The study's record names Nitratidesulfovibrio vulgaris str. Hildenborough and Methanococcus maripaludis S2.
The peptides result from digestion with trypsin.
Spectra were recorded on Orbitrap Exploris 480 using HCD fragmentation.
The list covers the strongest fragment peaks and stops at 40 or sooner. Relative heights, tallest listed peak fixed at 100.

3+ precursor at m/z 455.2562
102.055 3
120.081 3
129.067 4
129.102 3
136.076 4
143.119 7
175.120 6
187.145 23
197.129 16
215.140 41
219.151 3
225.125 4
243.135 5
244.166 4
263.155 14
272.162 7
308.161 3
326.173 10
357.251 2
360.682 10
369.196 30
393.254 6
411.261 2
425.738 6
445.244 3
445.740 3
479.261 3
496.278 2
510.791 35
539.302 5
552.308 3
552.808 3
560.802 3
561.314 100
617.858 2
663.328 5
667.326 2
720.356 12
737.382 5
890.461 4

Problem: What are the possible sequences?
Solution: EITIGIPDRHGR
Match confidence: confident, 98%

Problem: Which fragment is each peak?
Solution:
* 102.06 = a1
* 175.12 = y1
* 215.14 = a2
* 225.13 = b2-H2O
* 243.14 = b2
* 263.16 = y4 2+
* 272.16 = internal TIG
* 326.17 = b3-H2O
* 360.68 = y6-NH3 2+
* 425.74 = y7 2+
* 445.24 = y8-H2O 2+
* 445.74 = y8-NH3 2+
* 496.28 = b5-H2O
* 510.79 = y9 2+
* 552.31 = y10-H2O 2+
* 552.81 = y10-H2O 2+ iso1
* 561.31 = y10 2+
* 617.86 = y11 2+
* 720.36 = y6-NH3
* 737.38 = y6
* 890.46 = y8-NH3

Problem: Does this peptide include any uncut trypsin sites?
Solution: The count is 1, after R9.

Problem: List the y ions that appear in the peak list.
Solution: y1, y4, y6, y7, y9, y10 and y11.